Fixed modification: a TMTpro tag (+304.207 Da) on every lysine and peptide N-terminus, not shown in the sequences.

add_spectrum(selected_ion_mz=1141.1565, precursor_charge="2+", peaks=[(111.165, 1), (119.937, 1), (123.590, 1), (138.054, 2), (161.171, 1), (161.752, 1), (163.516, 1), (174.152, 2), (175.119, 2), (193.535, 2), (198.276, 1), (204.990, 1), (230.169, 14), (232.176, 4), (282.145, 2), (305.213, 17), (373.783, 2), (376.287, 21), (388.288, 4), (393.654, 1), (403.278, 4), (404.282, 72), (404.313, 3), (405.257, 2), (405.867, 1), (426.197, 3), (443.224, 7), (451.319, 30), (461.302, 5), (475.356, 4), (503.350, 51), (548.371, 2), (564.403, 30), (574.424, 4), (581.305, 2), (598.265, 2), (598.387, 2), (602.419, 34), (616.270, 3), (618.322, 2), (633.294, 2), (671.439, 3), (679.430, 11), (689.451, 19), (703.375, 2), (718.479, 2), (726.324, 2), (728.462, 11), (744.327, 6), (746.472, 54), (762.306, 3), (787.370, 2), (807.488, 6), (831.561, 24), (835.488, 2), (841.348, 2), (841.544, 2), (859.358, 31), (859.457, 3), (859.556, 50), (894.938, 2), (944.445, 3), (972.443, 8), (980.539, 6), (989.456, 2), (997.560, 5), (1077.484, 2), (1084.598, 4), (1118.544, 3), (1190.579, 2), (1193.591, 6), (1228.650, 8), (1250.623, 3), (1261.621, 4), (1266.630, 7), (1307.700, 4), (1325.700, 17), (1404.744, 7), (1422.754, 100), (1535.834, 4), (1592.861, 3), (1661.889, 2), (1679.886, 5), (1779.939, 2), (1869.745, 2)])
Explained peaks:
451.319	y1 +K
564.403	y2 +L
679.430	y3 +D
807.488	y4 +Q
997.560	y5 +W(+3.99)
1084.598	y6 +S
1228.650	y8 +SG
1325.700	y9 +P
1422.754	y10 +P
1535.834	y11 +L
1592.861	y12 +G
1679.886	y13 +S
404.282	b1 +V
503.350	b2 +V
602.419	b3 +V
689.451	b4 +S
746.472	b5 +G
859.556	b6 +L
980.539	y5-NH3
1307.700	y9-H2O
1404.744	y10-H2O
1661.889	y13-H2O
671.439	b4-H2O
728.462	b5-H2O
841.544	b6-H2O
376.287	a1
475.356	a2
574.424	a3
718.479	a5
831.561	a6
282.145	internal PPS
426.197	internal PPSGS
616.270	internal PPSGSW(+3.99)
305.213	tag ion
Peptide: VVVSGLPPSGSW(+3.99)QDLK
Confidence in the match: very likely, 90%
Other possibilities: none
Calculated mass: 2280.2975 Da; Precursor mass error: +0.4 ppm; Share of listed intensity explained: 78%; Cleavages seen: 14 of 15; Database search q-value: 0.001; Source protein: Serine/arginine-rich splicing factor 1 (Srsf1, Q6PDM2); Location: 123-138; Residues the ladder does not order: S9-G10

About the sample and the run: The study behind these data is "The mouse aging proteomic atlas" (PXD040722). Species of origin: Mus musculus. Experimental condition: strain: C57BL/6J; genotype: wild type; mixed in run: ages 6, 15, 24 and 30 months. The sample was digested using trypsin. The mass spectrometer was Orbitrap Fusion Lumos.